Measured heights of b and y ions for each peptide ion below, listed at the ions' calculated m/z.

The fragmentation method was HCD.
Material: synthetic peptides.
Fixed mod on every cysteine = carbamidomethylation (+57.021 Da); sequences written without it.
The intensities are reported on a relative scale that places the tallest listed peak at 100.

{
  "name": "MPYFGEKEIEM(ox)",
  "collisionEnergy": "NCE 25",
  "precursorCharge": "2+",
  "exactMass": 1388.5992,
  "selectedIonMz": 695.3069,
  "x": [166.053, 229.101, 295.096, 392.164, 426.194, 491.721, 499.729, 537.222, 539.232, 548.263, 581.260, 596.254, 612.784, 629.787, 665.317, 725.296, 794.360, 851.382, 853.391, 982.434, 998.450, 1095.518, 1161.513, 1224.561, 1258.566],
  "abundance": [36, 14, 18, 39, 1, 1, 1, 2, 15, 2, 11, 3, 9, 100, 8, 6, 5, 51, 4, 7, 40, 18, 29, 18, 13],
  "annotation": ["y1", "b2", "y2", "b3", "y7^2+", "b8^2+", "y8^2+", "y4", "b4", "b9^2+", "y9^2+", "b5", "b10^2+", "y10^2+", "y5", "b6", "y6", "y7", "b7", "b8", "y8", "b9", "y9", "b10", "y10"]
}

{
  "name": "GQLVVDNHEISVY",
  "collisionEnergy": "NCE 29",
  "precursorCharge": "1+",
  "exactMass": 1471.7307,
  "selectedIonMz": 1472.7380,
  "x": [186.087, 299.171, 398.240, 497.308, 612.335, 747.367, 861.410, 863.437, 976.437, 992.480, 1075.505, 1105.564, 1174.574, 1192.596, 1291.664],
  "abundance": [8, 24, 18, 4, 4, 29, 18, 49, 45, 100, 7, 59, 17, 18, 13],
  "annotation": ["b2", "b3", "b4", "b5", "b6", "y6", "y7", "b8", "y8", "b9", "y9", "b10", "y10", "b11", "b12"]
}

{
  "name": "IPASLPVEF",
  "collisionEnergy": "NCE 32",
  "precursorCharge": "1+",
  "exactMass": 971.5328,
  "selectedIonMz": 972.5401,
  "x": [166.086, 211.144, 282.181, 295.129, 369.213, 394.197, 482.297, 491.250, 579.350, 604.334, 678.419, 691.366, 807.461, 859.456],
  "abundance": [2, 18, 14, 17, 100, 5, 27, 81, 5, 9, 5, 1, 4, 6],
  "annotation": ["y1", "b2", "b3", "y2", "b4", "y3", "b5", "y4", "b6", "y5", "b7", "y6", "b8", "y8"]
}

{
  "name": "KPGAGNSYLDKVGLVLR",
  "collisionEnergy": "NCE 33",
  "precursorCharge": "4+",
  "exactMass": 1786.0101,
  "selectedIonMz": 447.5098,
  "x": [175.119, 226.155, 263.143, 283.176, 288.203, 306.659, 354.214, 387.271, 392.774, 411.235, 450.287, 500.355, 506.829, 525.278, 557.377, 588.361, 612.310, 631.877, 656.445, 775.373, 784.540, 899.567, 1003.484, 1012.651],
  "abundance": [21, 5, 3, 3, 15, 2, 4, 18, 23, 7, 27, 10, 34, 13, 100, 8, 21, 3, 69, 2, 10, 13, 2, 2],
  "annotation": ["y1", "b2", "b6^2+", "b3", "y2", "b7^2+", "b4", "y3", "y7^2+", "b5", "y8^2+", "y4", "y9^2+", "b6", "y5", "y10^2+", "b7", "y11^2+", "y6", "b8", "y7", "y8", "b10", "y9"]
}

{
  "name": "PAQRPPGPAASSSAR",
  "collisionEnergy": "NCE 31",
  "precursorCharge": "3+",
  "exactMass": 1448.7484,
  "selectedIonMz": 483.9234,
  "x": [169.097, 175.119, 275.658, 297.156, 352.696, 373.693, 401.222, 420.220, 436.741, 499.257, 507.252, 577.307, 578.289, 641.337, 649.326, 676.855, 704.384, 803.401, 997.506],
  "abundance": [12, 4, 5, 4, 3, 5, 5, 3, 8, 8, 11, 11, 17, 67, 8, 100, 12, 3, 5],
  "annotation": ["b2", "y1", "b5^2+", "b3", "b7^2+", "y8^2+", "b8^2+", "y4", "b9^2+", "y11^2+", "y5", "y12^2+", "y6", "y13^2+", "y7", "y14^2+", "b7", "y9", "y11"]
}

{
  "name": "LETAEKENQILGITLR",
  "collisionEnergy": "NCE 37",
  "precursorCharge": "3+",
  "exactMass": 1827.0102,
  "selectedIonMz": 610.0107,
  "x": [175.119, 243.134, 251.671, 288.203, 336.724, 344.182, 389.251, 415.219, 458.225, 502.335, 522.254, 544.261, 559.356, 578.796, 642.885, 672.440, 742.925, 785.524, 793.449, 857.970, 913.583, 915.442, 1027.626, 1043.500, 1156.668, 1284.763, 1413.806, 1484.843],
  "abundance": [23, 47, 1, 5, 1, 6, 20, 2, 5, 11, 2, 3, 100, 1, 8, 93, 1, 21, 4, 1, 7, 4, 13, 6, 14, 3, 1, 1],
  "annotation": ["y1", "b2", "y4^2+", "y2", "y6^2+", "b3", "y3", "b4", "b8^2+", "y4", "b9^2+", "b5", "y5", "b10^2+", "y11^2+", "y6", "y13^2+", "y7", "y14^2+", "y15^2+", "y8", "b8", "y9", "b9", "y10", "y11", "y12", "y13"]
}

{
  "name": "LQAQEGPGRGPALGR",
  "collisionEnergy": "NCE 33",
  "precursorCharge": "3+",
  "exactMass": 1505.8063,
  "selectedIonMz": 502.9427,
  "x": [175.119, 232.140, 242.150, 257.161, 313.187, 345.224, 363.722, 440.759, 469.270, 513.314, 533.791, 546.283, 570.336, 597.821, 627.310, 633.339, 638.344, 697.368],
  "abundance": [6, 1, 16, 1, 3, 1, 1, 4, 22, 1, 13, 1, 3, 18, 1, 100, 1, 14],
  "annotation": ["y1", "y2", "b2", "y5^2+", "b3", "y3", "y7^2+", "y9^2+", "y10^2+", "y5", "y11^2+", "b11^2+", "y6", "y12^2+", "b6", "y13^2+", "b13^2+", "y14^2+"]
}

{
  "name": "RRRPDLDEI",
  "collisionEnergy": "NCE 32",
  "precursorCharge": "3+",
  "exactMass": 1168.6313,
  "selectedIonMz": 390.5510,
  "x": [132.102, 235.159, 283.685, 341.199, 397.741, 455.254, 519.776],
  "abundance": [44, 8, 6, 71, 12, 100, 20],
  "annotation": ["y1", "b3^2+", "b4^2+", "b5^2+", "b6^2+", "b7^2+", "b8^2+"]
}

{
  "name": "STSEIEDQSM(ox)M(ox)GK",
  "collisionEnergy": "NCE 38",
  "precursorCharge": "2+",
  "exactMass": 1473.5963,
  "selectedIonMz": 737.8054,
  "x": [147.113, 189.087, 204.134, 276.119, 351.170, 405.162, 498.205, 585.237, 713.296, 828.323, 957.365, 1070.449],
  "abundance": [17, 100, 32, 11, 39, 35, 22, 27, 19, 37, 49, 19],
  "annotation": ["y1", "b2", "y2", "b3", "y3", "b4", "y4", "y5", "y6", "y7", "y8", "y9"]
}